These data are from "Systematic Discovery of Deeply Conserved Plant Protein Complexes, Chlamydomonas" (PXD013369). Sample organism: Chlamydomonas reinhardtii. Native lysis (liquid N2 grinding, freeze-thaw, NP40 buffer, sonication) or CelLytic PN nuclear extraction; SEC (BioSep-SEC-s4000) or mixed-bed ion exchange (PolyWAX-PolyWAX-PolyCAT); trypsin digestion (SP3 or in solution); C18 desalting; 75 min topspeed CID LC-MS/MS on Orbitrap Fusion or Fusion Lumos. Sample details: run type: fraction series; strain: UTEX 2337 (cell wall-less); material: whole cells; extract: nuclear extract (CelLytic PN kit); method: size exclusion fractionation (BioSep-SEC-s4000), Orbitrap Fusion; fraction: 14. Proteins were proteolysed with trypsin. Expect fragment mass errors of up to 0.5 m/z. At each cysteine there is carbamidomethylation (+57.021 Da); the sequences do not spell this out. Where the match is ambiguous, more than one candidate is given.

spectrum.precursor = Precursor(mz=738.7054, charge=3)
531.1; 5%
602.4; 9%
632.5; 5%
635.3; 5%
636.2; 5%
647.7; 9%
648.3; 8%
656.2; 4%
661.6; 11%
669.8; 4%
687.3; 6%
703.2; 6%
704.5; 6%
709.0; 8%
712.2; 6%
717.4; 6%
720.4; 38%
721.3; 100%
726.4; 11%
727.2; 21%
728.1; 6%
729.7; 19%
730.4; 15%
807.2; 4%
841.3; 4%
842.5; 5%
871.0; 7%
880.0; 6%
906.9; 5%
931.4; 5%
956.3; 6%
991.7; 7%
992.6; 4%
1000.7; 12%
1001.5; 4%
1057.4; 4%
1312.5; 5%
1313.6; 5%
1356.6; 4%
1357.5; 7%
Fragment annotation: 531.1 (y4), 602.4 (y5), 730.4 (y6), 880.0 (y16 2+), 1000.7 (y19 2+), 726.4 (b8), 635.3 (b13 2+), 842.5 (b17 2+), 906.9 (b18 2+), 1057.4 (y9-NH3)
Best match: DVAGLQAAETALENTQAELNR (highly likely, 90%)
Precursor mass error: +0.9 ppm; Bonds covered: 8 of 20; Protein: NUA/TPR/MLP1-2-like domain-containing protein (CHLRE_11g468356v5, A0A2K3D847); Protein positions: 1168-1188; Organism: Chlamydomonas reinhardtii; Order not shown by the fragments: D1-V2, A3-L5, Q6-A8, E9-E13, N14-T15, L19-R21